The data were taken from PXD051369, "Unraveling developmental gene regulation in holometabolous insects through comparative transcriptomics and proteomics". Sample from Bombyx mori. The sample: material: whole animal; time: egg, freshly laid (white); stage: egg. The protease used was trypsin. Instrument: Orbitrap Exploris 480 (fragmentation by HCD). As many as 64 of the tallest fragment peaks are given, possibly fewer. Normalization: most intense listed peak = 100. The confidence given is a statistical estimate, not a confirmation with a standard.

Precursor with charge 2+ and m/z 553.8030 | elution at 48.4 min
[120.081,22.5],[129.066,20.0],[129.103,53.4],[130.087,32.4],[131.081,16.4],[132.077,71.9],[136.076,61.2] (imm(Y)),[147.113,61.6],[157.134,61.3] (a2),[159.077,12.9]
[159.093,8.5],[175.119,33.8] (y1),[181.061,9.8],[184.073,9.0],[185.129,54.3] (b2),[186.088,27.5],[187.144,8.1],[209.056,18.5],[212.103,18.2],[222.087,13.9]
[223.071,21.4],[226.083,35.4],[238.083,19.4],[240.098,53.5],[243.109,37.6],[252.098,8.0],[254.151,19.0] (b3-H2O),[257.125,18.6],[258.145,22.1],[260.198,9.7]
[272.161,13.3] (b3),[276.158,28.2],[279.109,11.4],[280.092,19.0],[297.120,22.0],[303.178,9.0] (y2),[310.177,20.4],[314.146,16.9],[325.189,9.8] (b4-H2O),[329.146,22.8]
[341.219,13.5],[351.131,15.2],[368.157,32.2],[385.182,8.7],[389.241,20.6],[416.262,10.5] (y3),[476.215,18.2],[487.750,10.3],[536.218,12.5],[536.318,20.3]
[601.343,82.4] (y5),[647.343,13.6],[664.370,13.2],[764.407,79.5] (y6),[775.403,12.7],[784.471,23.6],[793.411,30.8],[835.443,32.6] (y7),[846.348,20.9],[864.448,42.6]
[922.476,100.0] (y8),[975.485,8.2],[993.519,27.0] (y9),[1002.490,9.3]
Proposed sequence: LASAYGQLQR, confident, 99%
PTMs: none
Molecular formula: C48H79N15O15
Monoisotopic mass: 1105.5880 Da
Precursor error: +3.1 ppm
Measured neutral mass: 1105.591 Da
Order not fixed by the main ion series: G6-Q7
Another precursor seems to contribute: NQAEQFIEK (2+), giving y1 = 147.11; b2 = 243.11; y2 = 276.16; b3 = 314.15; y3 = 389.24; y5 = 664.37; y6 = 793.41; y7 = 864.45